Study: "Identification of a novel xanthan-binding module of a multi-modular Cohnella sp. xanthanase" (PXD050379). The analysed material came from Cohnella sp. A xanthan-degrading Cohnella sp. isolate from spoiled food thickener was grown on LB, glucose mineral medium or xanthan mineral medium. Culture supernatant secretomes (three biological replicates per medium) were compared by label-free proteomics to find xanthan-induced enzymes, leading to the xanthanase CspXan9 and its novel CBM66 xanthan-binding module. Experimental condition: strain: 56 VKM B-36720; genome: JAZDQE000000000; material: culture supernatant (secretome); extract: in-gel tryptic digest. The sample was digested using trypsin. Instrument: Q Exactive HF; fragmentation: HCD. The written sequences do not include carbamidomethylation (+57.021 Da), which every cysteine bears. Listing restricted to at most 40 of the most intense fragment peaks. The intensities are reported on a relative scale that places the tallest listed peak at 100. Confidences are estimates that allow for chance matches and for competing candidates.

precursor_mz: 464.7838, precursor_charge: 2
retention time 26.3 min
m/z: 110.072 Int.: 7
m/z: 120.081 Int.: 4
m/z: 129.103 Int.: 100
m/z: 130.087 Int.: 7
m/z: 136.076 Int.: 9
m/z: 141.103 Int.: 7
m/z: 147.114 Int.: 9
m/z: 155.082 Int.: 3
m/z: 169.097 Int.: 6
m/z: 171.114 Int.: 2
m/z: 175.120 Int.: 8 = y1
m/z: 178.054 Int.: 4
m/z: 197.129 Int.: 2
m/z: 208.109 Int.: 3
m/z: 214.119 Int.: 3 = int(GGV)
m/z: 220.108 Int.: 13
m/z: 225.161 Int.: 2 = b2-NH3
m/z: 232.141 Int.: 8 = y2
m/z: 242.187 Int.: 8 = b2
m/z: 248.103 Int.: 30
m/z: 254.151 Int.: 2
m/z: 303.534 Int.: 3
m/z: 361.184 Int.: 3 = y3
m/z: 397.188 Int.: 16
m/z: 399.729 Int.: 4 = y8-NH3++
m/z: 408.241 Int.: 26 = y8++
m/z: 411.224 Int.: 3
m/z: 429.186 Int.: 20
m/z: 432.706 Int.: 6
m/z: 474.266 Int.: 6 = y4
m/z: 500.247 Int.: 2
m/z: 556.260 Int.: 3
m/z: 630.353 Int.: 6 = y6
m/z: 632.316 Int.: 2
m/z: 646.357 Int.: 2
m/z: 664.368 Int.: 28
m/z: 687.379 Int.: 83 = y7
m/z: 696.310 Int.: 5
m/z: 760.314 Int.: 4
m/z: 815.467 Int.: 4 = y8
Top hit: LKGGVIEGR - 99%
Modifications: none
Elemental formula: C40H73N13O12
Theoretical neutral mass: 927.5502 Da
Precursor mass error: +3.1 ppm
Share of listed intensity explained: 34%
Precursor neutral mass: 927.553 Da